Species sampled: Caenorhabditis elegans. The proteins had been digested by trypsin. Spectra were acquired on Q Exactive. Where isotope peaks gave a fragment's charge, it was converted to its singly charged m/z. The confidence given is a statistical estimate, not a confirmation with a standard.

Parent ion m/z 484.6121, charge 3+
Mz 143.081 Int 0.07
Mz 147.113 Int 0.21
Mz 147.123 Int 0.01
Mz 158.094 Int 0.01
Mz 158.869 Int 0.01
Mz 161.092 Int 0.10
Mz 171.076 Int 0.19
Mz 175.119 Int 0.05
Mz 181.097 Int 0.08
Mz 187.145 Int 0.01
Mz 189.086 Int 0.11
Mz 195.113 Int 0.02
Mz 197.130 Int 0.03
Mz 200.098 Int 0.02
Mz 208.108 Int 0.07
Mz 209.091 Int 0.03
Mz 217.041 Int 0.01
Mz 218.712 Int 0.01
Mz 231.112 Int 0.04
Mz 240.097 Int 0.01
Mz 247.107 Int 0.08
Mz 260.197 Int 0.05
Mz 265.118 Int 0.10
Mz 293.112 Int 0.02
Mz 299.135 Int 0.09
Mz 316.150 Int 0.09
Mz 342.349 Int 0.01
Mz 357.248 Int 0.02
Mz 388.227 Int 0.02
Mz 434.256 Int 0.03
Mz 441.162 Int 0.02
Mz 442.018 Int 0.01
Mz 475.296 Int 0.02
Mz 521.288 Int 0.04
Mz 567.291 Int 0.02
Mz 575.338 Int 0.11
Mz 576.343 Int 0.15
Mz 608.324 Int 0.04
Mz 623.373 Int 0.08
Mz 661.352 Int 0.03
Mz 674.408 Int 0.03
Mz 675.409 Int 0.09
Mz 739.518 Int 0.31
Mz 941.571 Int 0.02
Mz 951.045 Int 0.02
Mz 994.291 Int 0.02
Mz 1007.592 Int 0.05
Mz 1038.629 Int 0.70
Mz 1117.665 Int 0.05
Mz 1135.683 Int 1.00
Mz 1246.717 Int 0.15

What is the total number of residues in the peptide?
The peptide has 13 residues.

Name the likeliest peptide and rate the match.
STQPPSDIRIPLK
Conf.: 99%
Also possible: nothing close

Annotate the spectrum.
  147.113 y(1)
  161.092 a(2)
  171.076 b(2)-H2O
  189.086 b(2)
  195.113 int(PP)
  260.197 y(2)
  299.135 b(3)-H2O
  316.150 int(SDI)
  357.248 y(3)
  623.373 y(11)-H2O²⁺
  739.518 y(6)
  941.571 y(8)
  1038.629 y(9)
  1117.665 y(10)-H2O
  1135.683 y(10)
  1246.717 y(11)-NH3

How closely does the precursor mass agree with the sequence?
The calculated m/z is 484.6121, so the error is +0.1 ppm.